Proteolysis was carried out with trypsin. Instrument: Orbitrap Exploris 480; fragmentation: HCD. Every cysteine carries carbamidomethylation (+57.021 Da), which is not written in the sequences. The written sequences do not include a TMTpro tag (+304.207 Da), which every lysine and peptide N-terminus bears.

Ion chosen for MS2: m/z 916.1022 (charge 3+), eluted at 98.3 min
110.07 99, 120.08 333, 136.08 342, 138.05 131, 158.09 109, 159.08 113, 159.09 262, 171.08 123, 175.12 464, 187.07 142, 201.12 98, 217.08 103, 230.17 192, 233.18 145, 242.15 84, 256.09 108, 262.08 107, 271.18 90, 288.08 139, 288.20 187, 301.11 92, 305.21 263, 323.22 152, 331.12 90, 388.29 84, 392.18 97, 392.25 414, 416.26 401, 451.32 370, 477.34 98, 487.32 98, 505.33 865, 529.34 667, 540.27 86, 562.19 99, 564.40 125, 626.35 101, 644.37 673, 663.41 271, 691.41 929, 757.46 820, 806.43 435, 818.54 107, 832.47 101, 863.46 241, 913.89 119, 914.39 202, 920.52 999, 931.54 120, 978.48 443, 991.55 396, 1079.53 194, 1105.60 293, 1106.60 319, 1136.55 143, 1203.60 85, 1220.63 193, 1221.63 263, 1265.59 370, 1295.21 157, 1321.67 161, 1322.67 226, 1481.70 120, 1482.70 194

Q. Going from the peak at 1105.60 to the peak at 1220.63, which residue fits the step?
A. The gap amounts to 115.03; the matching residue is aspartate (D) at residue mass 115.03.

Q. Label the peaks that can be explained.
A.
m/z 136.08: Y immonium
m/z 158.09: y1-NH3
m/z 159.08: int TG
m/z 159.09: W immonium
m/z 175.12: y1
m/z 187.07: int GE
m/z 217.08: int DT
m/z 242.15: int IQ
m/z 262.08: int CT
m/z 271.18: y2-NH3
m/z 288.08: int N(deam)GD
m/z 288.20: y2
m/z 301.11: int DNA
m/z 305.21: intact tag
m/z 331.12: int TDN
m/z 392.18: int YID
m/z 392.25: b1
m/z 416.26: y3
m/z 477.34: a2
m/z 487.32: b2-H2O
m/z 505.33: b2
m/z 529.34: y4
m/z 644.37: y5
m/z 663.41: a3
m/z 691.41: b3
m/z 757.46: y6
m/z 806.43: b4
m/z 863.46: b5
m/z 920.52: y7
m/z 978.48: b6
m/z 991.55: y8
m/z 1079.53: b7
m/z 1105.60: y9
m/z 1106.60: y9 isotope
m/z 1136.55: b8
m/z 1203.60: y10-NH3
m/z 1220.63: y10
m/z 1221.63: y10 isotope
m/z 1265.59: b9
m/z 1321.67: y11
m/z 1322.67: y11 isotope
m/z 1481.70: y12
m/z 1482.70: y12 isotope

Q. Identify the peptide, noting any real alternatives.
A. SLWN(deam)GDTGECTDNAYIDIQLR (0.99)

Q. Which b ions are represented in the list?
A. b1, b2, b3, b4, b5, b6, b7, b8 and b9.

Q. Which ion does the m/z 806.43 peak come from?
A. m/z 806.43 is labelled b4, which refers to the first 4 residues (SLWN), charge 1+.